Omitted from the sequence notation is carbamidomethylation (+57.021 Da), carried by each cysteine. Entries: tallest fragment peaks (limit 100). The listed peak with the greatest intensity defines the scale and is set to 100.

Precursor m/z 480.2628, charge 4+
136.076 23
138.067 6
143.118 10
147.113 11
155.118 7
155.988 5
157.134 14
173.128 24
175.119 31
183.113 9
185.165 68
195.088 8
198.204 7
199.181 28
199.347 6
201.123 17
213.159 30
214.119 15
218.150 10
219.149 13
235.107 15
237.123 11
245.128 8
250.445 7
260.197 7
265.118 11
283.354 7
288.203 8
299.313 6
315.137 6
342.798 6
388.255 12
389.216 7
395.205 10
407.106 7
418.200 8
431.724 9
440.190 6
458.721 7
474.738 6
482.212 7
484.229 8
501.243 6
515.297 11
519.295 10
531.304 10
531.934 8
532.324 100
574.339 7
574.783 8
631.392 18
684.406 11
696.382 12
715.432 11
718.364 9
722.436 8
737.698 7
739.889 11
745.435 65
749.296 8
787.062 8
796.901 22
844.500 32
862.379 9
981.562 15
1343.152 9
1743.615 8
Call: VLIDGHNSTHVNVPFLR (prob. 99%)
Chemical formula: C86H136N26O24
Calculated mass: 1917.0221 Da
Precursor error: +0.0 ppm
Explained intensity: 46%
Backbone bonds with an ion: 9 of 16
Precursor neutral mass: 1917.022 Da
Marked peaks: 175.119 y1 | 185.165 a2 | 195.088 int GH | 213.159 b2 | 214.119 int VN | 245.128 int PF | 288.203 y2 | 440.190 int HNST | 515.297 y4-NH3 | 532.324 y4 | 631.392 y5 | 745.435 y6 | 796.901 y14 2+ | 844.500 y7 | 981.562 y8

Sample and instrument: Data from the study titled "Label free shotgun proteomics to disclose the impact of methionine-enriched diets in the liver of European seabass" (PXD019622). The sample is from Dicentrarchus labrax. Sample conditions: material: liver; time: 85 days of feeding. enzyme=trypsin. Measured on Q Exactive.